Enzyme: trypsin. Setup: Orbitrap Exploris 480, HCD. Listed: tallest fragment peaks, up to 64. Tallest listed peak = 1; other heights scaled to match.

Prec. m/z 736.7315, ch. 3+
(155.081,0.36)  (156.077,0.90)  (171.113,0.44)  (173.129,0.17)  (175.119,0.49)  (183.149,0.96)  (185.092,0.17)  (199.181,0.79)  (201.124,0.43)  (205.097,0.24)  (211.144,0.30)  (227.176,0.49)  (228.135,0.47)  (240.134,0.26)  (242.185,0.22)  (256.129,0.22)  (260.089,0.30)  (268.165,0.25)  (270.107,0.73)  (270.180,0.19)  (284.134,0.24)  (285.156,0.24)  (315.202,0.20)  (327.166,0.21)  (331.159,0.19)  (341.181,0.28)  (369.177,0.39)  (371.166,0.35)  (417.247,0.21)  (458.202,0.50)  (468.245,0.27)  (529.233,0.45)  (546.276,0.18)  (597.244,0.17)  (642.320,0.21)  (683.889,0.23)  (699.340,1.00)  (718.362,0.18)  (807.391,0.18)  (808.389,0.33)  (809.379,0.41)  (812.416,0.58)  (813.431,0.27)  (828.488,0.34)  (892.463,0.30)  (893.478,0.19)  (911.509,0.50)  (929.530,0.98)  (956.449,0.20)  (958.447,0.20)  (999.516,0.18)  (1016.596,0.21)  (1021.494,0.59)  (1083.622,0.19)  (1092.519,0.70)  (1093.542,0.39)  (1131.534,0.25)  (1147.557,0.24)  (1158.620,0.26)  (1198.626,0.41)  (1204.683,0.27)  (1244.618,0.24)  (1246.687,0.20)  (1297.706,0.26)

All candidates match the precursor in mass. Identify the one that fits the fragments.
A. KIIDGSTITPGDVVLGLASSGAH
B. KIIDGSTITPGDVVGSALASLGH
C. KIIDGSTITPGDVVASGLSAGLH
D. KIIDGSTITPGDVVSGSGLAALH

Answer: A
Matched b and y ion counts: 15 for A, 9 for B, 9 for C and 9 for D.

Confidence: near certain
Identified fragments: 156.077 = y1; 242.185 = b2; 256.129 = TPG internal; 260.089 = DGS internal; 270.107 = PGD internal; 270.180 = VLG internal; 284.134 = y3; 369.177 = PGDV internal; 371.166 = y4; 458.202 = y5; 468.245 = PGDVV internal; 529.233 = y6; 642.320 = y7; 699.340 = y8; 812.416 = y9; 828.488 = b8; 893.478 = y10-H2O; 911.509 = y10; 929.530 = b9; 1083.622 = b11; 1198.626 = b12; 1297.706 = b13